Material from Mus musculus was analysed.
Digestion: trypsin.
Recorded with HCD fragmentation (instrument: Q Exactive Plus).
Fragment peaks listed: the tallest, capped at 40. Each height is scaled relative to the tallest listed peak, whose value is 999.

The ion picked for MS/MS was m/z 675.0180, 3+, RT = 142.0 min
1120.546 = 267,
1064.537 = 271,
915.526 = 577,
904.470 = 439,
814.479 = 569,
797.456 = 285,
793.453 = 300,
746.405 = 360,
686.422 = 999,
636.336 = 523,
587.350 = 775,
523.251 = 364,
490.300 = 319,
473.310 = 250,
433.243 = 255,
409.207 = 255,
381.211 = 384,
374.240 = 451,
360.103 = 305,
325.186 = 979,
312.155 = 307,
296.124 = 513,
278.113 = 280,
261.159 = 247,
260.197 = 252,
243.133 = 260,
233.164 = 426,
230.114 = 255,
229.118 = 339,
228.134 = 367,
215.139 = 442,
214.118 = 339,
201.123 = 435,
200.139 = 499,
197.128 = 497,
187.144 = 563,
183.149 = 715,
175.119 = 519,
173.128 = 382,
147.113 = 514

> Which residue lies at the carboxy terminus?
K (lysine).

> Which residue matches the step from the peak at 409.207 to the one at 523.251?
Peak-to-peak difference 114.044; matches asparagine (N), residue mass 114.043.

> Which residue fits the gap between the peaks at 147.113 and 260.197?
The step is 113.084; leucine or isoleucine (L/I) has residue mass 113.084 and matches it.

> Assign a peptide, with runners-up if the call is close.
(-17.03)-QSPINIDEDLTQVNVNLK
Assignment confidence: 99%

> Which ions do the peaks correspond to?
147.113 [y(1)]; 187.144 [int LT-CO]; 197.128 [int LT-H2O]; 200.139 [int IN-CO]; 201.123 [int ID-CO]; 214.118 [int VN]; 215.139 [int LT]; 228.134 [int IN]; 229.118 [int ID]; 230.114 [int TQ]; 260.197 [y(2)]; 278.113 [b(3)-H2O]; 296.124 [b(3)]; 325.186 [int PIN]; 360.103 [int DED]; 374.240 [y(3)]; 381.211 [a(4)]; 409.207 [b(4)]; 473.310 [y(4)]; 523.251 [b(5)]; 587.350 [y(5)]; 636.336 [b(6)]; 686.422 [y(6)]; 797.456 [y(7)-NH3]; 814.479 [y(7)]; 904.470 [y(16)-NH3 2+]; 915.526 [y(8)]

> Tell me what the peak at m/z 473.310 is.
The ion at m/z 473.310 is y(4), corresponding to the last 4 residues (VNLK), charge 1+.

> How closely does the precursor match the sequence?
The computed m/z is 675.0163; the error is therefore +2.6 ppm.